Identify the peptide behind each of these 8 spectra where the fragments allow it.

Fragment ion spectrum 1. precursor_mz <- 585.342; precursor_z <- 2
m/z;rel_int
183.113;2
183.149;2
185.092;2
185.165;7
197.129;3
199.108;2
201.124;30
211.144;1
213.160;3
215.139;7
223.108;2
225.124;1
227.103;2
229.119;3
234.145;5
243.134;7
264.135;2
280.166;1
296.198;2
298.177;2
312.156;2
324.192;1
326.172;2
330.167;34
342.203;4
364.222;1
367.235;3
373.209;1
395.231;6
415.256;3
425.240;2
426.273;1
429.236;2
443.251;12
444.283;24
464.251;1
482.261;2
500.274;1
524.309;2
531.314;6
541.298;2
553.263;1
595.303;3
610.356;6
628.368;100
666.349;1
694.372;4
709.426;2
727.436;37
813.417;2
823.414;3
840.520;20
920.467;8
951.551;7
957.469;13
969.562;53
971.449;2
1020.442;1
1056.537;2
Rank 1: TVEIVPSPISK
Confidence in the match: firm, 99%
Calculated monoisotopic mass: 1168.6703 Da
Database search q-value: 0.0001
Order not fixed by the main ion series: T1-V2, P8-I9, S10-K11
Peak assignments:
ion	m/z
y2+	234.145
y4+	444.283
y5+	531.314
y6+	628.368
y7+	727.436
y7++	364.222
y8+	840.520
y9+	969.562
b2+	201.124
b3+	330.167
b4+	443.251
y4-H2O+	426.273
y6-H2O+	610.356
y7-H2O+	709.426
y9-H2O+	951.551
b2-H2O+	183.113
b3-H2O+	312.156
b4-H2O+	425.240
b5-H2O+	524.309
a4+	415.256
int PI-CO	183.149
int PS	185.092
int IV-CO	185.165
int VP	197.129
int PI	211.144
int IV	213.160
int EI-CO	215.139
int EI-H2O	225.124
int VE	229.119
int EI	243.134
int SPI-H2O	280.166
int SPI	298.177
int VEI-H2O	324.192
int VEI	342.203
int PSPI	395.231
int PSPIS	482.261

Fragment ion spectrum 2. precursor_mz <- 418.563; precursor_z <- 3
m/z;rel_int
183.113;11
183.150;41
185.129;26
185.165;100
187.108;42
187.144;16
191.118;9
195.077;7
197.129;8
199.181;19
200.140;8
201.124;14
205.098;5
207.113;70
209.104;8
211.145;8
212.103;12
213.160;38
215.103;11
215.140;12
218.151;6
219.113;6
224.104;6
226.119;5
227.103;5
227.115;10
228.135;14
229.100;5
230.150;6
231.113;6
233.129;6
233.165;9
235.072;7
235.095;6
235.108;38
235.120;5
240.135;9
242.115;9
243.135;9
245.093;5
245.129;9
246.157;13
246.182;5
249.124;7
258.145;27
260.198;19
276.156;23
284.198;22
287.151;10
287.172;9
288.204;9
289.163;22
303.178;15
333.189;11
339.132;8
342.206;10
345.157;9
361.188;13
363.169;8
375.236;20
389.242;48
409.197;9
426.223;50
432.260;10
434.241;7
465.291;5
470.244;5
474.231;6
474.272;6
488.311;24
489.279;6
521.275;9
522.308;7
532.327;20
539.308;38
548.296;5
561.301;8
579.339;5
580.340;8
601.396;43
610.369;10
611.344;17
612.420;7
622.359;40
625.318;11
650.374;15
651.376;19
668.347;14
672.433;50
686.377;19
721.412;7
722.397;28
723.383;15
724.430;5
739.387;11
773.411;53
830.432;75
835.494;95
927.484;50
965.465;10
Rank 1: VINPGSFIHNR
Confidence in the match: firm, 99%
Calculated monoisotopic mass: 1252.6677 Da
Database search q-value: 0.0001
Order not fixed by the main ion series: V1-I2, N10-R11
Peak assignments:
ion	m/z
y2+	289.163
y3+	426.223
y4+	539.308
y5+	686.377
y6+	773.411
y7+	830.432
y8+	927.484
b2+	213.160
y3-NH3+	409.197
a2+	185.165
int PGS-H2O	224.104
int PGS	242.115

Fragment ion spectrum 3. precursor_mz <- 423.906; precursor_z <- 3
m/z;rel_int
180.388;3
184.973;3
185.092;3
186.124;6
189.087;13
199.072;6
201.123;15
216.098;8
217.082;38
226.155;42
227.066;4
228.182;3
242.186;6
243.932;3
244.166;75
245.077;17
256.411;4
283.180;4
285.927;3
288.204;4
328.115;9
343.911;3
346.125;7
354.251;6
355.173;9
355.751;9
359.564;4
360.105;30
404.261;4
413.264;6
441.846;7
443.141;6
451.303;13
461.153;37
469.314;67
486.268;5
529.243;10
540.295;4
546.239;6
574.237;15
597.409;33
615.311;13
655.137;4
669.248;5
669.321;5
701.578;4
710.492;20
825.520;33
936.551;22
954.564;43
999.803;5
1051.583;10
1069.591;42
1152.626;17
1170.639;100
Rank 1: VTDEDIKPKPK
Confidence in the match: firm, 99%
Calculated monoisotopic mass: 1268.6976 Da
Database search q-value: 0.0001
Order not fixed by the main ion series: P8-K9, P10-K11
Peak assignments:
ion	m/z
y2+	244.166
y4+	469.314
y5+	597.409
y6+	710.492
y6++	355.751
y7+	825.520
y7++	413.264
y8+	954.564
y9+	1069.591
y10+	1170.639
b2+	201.123
y2-H2O+	226.155
y3-H2O+	354.251
y4-H2O+	451.303
y7-H2O++	404.261
y8-H2O+	936.551
y9-H2O+	1051.583
y10-H2O+	1152.626
int TD-CO	189.087
int TD-H2O	199.072
int TD	217.082
int DE-H2O	227.066
int IK	242.186
int DE	245.077
int TDE-H2O	328.115
int TDE	346.125
int DED	360.105
int TDED	461.153

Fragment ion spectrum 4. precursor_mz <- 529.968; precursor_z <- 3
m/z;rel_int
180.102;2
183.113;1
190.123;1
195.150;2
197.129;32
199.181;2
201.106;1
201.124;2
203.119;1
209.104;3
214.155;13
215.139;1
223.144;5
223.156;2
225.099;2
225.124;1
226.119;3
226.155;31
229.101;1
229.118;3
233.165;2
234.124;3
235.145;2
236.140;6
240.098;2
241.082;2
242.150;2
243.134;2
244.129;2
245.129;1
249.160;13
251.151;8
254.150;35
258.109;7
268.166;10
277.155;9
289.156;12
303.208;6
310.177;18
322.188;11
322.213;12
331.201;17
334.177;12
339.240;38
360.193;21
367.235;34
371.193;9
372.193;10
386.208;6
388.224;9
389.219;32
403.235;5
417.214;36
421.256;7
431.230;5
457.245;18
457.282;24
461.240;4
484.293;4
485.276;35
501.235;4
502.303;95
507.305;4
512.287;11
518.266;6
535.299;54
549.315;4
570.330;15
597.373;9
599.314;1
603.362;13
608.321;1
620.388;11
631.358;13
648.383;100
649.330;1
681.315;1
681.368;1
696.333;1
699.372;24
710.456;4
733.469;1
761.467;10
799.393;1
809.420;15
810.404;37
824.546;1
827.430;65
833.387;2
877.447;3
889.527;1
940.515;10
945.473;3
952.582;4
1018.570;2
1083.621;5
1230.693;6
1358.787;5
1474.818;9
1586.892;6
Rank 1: IHAVNLLQELFYK
Confidence in the match: firm, 99%
Calculated monoisotopic mass: 1586.8821 Da
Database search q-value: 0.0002
Order not fixed by the main ion series: Y12-K13
Peak assignments:
ion	m/z
y2+	310.177
y3+	457.245
y4+	570.330
y5+	699.372
y6+	827.430
y7+	940.515
y12+	1474.818
b2+	251.151
b3+	322.188
b4+	421.256
b5+	535.299
b6+	648.383
b7+	761.467
b8+	889.527
b9+	1018.570
y4-NH3++	277.155
y5-H2O+	681.368
y6-H2O+	809.420
y6-NH3+	810.404
b6-NH3+	631.358
a2+	223.156
a5+	507.305
a6+	620.388
a7+	733.469
int LQE	371.193
int QELF	518.266

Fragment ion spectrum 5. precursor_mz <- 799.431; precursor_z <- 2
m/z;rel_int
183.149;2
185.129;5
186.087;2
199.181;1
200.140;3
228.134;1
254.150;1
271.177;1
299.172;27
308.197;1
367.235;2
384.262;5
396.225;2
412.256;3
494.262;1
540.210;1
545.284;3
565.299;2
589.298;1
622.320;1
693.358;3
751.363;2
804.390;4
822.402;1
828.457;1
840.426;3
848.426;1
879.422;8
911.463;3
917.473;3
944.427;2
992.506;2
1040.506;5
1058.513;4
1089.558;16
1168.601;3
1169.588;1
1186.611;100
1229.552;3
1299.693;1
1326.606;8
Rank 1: IANLPPIGAEQFAEK
Confidence in the match: firm, 99%
Calculated monoisotopic mass: 1596.8512 Da
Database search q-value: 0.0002
Order not fixed by the main ion series: I1-A2, F12-K15
Peak assignments:
ion	m/z
y4+	494.262
y5+	622.320
y6+	751.363
y7+	822.402
y8+	879.422
y9+	992.506
y10+	1089.558
y10++	545.284
y11+	1186.611
y12+	1299.693
b2+	185.129
b3+	299.172
b4+	412.256
y7-H2O+	804.390
y11-H2O+	1168.601
y11-NH3+	1169.588
a3+	271.177
a4+	384.262
int AN	186.087
int NL-CO	200.140
int NL	228.134
int LPP	308.197
int ANLP	396.225
int PPIGAE	565.299

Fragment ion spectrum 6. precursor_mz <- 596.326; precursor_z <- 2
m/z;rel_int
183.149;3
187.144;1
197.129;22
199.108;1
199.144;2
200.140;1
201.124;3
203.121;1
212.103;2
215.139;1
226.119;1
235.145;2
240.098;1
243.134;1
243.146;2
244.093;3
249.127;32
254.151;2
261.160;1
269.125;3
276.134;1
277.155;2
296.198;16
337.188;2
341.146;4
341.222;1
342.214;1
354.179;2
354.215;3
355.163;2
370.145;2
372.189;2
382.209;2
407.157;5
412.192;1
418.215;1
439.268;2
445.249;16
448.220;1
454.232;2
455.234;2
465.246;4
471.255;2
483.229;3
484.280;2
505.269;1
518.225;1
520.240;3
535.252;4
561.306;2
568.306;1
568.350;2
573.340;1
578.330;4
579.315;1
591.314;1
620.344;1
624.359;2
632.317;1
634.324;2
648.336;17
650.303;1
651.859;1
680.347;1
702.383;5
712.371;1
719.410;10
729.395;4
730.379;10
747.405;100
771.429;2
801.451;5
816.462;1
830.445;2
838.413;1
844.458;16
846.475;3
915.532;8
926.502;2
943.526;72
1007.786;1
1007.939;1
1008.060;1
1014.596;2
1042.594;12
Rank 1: FTVPVLWDSK
Confidence in the match: good, 90%
Calculated monoisotopic mass: 1190.6336 Da
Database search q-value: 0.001
Order not fixed by the main ion series: F1-T2, W7-K10
Peak assignments:
ion	m/z
y4+	535.252
y5+	648.336
y6+	747.405
y7+	844.458
y8+	943.526
b2+	249.127
b4+	445.249
y4-NH3+	518.225
y6-H2O+	729.395
y6-NH3+	730.379
y8-NH3+	926.502
int VP	197.129
int TV	201.124
int VPV	296.198

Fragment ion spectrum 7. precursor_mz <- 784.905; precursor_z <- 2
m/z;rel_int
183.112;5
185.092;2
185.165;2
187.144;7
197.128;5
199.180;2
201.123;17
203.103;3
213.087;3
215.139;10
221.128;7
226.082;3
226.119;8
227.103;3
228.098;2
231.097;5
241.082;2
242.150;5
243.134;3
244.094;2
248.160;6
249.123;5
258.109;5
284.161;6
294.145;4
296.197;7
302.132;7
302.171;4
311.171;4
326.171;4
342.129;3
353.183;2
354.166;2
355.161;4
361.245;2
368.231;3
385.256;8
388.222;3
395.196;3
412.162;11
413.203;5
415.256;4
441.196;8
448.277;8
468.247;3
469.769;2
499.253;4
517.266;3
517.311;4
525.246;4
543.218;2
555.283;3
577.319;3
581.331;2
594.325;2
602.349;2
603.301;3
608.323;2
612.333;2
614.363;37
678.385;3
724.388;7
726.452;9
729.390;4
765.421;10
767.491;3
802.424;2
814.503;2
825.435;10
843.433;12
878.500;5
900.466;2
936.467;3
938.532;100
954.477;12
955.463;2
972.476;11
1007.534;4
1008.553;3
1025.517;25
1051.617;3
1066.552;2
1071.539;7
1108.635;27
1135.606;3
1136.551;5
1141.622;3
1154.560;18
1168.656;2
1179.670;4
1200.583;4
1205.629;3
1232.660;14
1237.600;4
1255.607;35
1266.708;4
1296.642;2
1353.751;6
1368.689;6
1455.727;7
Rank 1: ISITEAETFESLTK
Confidence in the match: firm, 99%
Calculated monoisotopic mass: 1567.7981 Da
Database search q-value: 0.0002
Order not fixed by the main ion series: T13-K14
Peak assignments:
ion	m/z
y2+	248.160
y3+	361.245
y4+	448.277
y5+	577.319
y6+	724.388
y7+	825.435
y8+	954.477
y9+	1025.517
y10+	1154.560
y11+	1255.607
y12+	1368.689
y13+	1455.727
b2+	201.123
b4+	415.256
y8-H2O+	936.467
y10-H2O+	1136.551
y11-H2O+	1237.600
b2-H2O+	183.112
b3-H2O+	296.197
int SIT-H2O	284.161
int SIT	302.171

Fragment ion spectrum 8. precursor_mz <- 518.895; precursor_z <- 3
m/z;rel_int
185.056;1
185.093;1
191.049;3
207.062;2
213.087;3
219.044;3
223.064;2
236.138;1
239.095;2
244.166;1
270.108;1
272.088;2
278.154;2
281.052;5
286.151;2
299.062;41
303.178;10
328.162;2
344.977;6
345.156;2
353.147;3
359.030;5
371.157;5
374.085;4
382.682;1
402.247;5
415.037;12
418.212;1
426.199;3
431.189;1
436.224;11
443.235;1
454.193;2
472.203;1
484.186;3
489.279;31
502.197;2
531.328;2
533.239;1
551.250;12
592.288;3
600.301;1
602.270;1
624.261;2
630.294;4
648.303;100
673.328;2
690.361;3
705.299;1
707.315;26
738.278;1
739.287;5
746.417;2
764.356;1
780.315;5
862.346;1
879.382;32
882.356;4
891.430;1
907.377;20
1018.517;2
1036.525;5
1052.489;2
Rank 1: MSSAQSSIDSDGDVR
Confidence in the match: tentative, 60%
Peak assignments:
ion	m/z
y6+	648.303
b9+	907.377
y6-H2O+	630.294
a9+	879.382

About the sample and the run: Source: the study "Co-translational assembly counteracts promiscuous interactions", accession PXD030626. In terms of species, the sample is from Saccharomyces cerevisiae. Peptides were generated by digestion with trypsin. Instrument | Orbitrap Fusion Lumos. The software merged each recognised isotope cluster into one peak at charge 1.